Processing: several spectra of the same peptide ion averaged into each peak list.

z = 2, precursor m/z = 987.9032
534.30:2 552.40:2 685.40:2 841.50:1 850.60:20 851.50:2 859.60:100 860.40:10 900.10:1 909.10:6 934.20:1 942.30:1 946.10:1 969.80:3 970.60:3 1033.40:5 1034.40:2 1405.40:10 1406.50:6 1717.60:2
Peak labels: y9 (1033.40) | y12 +PC[Carbamidomethyl]D (1405.40) | y16²⁺ (859.60) | y17²⁺ +V (909.10) | b10 (942.30) | y16-H2O²⁺ (850.60) | b7-H2O (552.40) | y9 13C (1034.40) | y12 13C (1406.50)
Candidate sequences:
  GTVPGGTPC[Carbamidomethyl]DSSSGTC[Carbamidomethyl]FC[Carbamidomethyl]K [90%]
Formula: C78H123N23O31S3; Intensity explained: 84%; Bonds covered: 4 of 18; Organism: Rattus norvegicus; Order taken from the database: G1-T2, P4-T7, P8-D10, S11-K19

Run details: Sample: Rattus norvegicus. Dissociation method: CID. Fragment m/z values are accurate only to about 0.5.